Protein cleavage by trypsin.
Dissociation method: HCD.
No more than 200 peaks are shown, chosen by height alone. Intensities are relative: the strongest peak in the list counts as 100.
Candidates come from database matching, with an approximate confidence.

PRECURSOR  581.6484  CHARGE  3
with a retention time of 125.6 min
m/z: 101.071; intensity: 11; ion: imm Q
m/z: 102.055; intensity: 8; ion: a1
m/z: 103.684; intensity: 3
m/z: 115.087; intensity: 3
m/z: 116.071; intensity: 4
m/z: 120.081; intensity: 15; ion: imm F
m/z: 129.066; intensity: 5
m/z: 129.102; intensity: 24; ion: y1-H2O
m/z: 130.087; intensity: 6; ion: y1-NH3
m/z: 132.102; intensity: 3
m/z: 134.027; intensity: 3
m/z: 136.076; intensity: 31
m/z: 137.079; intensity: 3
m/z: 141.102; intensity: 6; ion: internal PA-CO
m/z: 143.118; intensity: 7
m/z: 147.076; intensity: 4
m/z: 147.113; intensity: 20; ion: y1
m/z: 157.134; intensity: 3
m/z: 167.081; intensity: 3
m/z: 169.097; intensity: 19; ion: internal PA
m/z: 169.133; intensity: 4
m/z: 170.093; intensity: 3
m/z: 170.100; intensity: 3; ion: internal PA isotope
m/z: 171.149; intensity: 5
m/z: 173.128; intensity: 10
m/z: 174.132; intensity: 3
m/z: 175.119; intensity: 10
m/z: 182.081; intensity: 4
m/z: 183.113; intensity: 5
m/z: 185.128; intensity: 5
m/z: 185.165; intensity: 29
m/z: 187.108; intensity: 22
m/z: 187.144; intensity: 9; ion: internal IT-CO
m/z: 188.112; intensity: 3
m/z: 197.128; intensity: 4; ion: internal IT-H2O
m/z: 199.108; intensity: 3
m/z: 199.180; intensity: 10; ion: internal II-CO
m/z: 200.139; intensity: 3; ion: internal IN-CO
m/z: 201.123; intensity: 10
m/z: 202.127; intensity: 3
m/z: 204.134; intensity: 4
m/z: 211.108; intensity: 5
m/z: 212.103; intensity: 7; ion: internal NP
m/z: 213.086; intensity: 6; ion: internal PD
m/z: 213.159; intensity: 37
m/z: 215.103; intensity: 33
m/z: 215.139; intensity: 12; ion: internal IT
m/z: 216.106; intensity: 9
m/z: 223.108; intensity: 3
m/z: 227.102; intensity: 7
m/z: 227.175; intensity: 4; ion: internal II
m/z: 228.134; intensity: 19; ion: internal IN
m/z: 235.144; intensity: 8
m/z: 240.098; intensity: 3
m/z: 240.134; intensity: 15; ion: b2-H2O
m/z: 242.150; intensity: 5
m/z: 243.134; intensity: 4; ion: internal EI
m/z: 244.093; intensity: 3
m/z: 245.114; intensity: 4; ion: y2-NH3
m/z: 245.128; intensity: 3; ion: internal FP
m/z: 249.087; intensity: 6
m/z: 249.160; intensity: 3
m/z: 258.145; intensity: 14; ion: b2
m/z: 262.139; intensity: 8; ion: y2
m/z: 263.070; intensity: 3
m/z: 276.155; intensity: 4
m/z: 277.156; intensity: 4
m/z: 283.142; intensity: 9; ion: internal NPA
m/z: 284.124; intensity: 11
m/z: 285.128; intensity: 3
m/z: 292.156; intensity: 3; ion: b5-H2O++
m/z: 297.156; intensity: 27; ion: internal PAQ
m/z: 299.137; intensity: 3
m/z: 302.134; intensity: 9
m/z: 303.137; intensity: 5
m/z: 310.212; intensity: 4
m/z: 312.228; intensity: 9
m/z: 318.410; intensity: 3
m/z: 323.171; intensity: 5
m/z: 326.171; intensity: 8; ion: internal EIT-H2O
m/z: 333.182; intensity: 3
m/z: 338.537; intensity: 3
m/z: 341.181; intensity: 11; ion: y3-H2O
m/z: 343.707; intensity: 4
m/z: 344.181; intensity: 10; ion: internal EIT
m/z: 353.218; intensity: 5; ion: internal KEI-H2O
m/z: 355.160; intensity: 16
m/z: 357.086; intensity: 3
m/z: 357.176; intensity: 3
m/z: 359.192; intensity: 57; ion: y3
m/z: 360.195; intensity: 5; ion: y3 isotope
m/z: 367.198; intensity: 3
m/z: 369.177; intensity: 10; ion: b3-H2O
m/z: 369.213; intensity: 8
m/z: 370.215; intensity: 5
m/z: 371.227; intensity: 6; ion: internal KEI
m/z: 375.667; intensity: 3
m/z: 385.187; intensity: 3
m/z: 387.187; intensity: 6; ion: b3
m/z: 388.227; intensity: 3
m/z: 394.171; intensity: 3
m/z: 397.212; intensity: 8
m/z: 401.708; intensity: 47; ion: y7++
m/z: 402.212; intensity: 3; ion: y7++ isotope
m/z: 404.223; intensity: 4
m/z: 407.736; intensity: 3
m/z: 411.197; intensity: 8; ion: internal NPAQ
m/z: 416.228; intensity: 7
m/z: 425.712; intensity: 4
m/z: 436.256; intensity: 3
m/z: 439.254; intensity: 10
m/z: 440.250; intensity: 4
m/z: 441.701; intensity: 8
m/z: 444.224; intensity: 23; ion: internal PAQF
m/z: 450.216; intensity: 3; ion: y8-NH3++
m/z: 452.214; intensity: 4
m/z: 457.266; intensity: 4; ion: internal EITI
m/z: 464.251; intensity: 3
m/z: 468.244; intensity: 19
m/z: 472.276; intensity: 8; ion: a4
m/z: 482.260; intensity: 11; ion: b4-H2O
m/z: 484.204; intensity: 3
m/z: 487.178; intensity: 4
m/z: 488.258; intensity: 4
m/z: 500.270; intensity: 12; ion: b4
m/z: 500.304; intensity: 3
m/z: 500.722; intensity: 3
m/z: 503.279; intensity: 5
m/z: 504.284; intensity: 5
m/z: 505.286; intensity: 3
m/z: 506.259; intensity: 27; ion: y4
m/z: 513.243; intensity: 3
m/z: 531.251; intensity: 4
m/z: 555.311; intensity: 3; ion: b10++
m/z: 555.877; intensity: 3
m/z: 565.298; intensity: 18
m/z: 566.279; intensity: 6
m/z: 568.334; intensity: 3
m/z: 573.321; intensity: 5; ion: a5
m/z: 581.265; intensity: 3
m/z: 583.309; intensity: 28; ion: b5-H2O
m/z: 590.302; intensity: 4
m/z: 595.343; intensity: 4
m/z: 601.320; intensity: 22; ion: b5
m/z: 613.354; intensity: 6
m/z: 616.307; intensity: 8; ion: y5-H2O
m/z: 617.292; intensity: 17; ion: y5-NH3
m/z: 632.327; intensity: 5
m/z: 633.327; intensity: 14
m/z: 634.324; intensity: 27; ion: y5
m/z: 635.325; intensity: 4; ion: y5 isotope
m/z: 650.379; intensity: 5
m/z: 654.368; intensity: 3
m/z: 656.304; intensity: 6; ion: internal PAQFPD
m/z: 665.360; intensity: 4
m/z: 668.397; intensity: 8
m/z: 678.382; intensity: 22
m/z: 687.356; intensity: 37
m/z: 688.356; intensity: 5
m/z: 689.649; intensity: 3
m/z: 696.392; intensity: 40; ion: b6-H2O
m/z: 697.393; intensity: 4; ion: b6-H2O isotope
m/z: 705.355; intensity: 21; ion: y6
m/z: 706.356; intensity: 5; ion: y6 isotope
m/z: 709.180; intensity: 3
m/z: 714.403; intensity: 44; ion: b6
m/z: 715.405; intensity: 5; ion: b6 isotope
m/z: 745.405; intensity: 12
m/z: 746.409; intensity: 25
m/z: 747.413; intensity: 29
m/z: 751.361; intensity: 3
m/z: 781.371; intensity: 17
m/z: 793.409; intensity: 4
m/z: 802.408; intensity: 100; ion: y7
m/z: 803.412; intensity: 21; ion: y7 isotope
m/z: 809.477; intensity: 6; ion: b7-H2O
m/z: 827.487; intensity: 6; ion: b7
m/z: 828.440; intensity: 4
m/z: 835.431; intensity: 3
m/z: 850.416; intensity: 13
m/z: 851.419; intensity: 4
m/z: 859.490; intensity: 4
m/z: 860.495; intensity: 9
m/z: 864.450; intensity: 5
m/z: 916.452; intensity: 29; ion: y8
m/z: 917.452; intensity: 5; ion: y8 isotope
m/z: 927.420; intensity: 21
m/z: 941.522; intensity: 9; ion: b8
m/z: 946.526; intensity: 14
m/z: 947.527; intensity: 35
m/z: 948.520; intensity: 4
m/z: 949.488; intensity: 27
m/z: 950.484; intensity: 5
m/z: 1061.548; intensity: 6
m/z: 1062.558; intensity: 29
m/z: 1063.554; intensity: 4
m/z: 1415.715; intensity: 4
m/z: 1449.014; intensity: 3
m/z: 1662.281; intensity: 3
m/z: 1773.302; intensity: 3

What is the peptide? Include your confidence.
EKEITIINPAQFPDK
Estimated probability: 0.99
Lower-ranked matches: nothing close
Probable second peptide in the scan: VDSLLENLEK, charge 2, m/z 580.31; its peaks: b2 (215.103) | y2 (276.155) | b3 (302.134) | y4 (503.279) | y5 (632.327) | y6 (745.405)